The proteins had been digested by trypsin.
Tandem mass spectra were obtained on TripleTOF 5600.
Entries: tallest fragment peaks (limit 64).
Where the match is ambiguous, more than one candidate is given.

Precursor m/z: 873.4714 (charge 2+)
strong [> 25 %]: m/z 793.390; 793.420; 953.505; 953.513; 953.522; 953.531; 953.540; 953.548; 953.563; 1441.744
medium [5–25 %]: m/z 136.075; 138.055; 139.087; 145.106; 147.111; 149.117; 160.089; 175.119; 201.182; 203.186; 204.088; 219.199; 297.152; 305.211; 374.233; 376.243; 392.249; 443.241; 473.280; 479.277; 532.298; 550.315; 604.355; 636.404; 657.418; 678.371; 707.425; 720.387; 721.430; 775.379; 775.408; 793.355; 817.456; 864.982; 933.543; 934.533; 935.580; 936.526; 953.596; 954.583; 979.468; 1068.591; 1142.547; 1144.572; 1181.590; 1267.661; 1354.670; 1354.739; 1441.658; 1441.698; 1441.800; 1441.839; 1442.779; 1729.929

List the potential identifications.
[iTRAQ8plex]-SSAQDPQAALGALGR [very strong]

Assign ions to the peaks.
793.390  b5
953.548  y10
392.249  b1
678.371  b4
936.526  y10-17
550.315  b3
532.298  b3-18
175.119  y1
305.211  whole tag
473.280  y5
775.379  b5-18
479.277  b2
1068.591  y11
1267.661  y13

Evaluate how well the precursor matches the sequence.
-5.3 ppm, based on a calculated m/z of 873.4760.